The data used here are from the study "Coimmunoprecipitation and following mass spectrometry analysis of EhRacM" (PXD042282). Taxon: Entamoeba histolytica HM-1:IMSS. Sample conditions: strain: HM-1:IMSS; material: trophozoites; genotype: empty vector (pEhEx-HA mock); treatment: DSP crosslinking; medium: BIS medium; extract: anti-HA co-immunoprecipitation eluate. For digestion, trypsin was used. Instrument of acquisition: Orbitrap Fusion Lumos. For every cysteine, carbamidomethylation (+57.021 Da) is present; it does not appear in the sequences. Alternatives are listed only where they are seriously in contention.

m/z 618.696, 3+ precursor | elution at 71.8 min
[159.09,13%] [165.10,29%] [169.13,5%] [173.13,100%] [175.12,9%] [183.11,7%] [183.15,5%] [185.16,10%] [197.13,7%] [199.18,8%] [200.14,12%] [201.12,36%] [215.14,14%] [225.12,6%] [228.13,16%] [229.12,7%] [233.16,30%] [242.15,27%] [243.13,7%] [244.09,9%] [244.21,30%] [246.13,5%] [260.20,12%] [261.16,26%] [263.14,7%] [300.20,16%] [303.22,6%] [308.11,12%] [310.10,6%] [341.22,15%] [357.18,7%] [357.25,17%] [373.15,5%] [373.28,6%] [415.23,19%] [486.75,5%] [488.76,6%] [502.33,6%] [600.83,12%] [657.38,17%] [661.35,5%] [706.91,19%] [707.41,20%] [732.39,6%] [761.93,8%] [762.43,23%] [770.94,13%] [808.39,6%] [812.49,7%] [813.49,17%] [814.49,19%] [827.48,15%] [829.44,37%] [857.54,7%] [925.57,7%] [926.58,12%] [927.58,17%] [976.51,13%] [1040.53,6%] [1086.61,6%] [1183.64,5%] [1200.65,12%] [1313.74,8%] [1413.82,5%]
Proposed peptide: SIIQVLNNDKNIELLK - 99%
Mods: none
Formula: C82H144N22O26
Theoretical neutral mass: 1853.0622 Da
Share of listed intensity explained: 41%
Bond coverage: 10 of 15
Species: Entamoeba histolytica
Peak assignments:
* 173.13 = a2
* 183.11 = b2-H2O
* 201.12 = b2
* 260.20 = y2
* 341.22 = internal IQV
* 357.18 = internal NIE
* 373.28 = y3
* 502.33 = y4
* 600.83 = y10++
* 657.38 = y11++
* 706.91 = y12++
* 707.41 = y12++ 13C
* 732.39 = b13-H2O++
* 761.93 = y13-H2O++
* 762.43 = y13-NH3++
* 770.94 = y13++
* 827.48 = y14++
* 857.54 = y7
* 1086.61 = y9
* 1183.64 = y10-NH3
* 1200.65 = y10
* 1313.74 = y11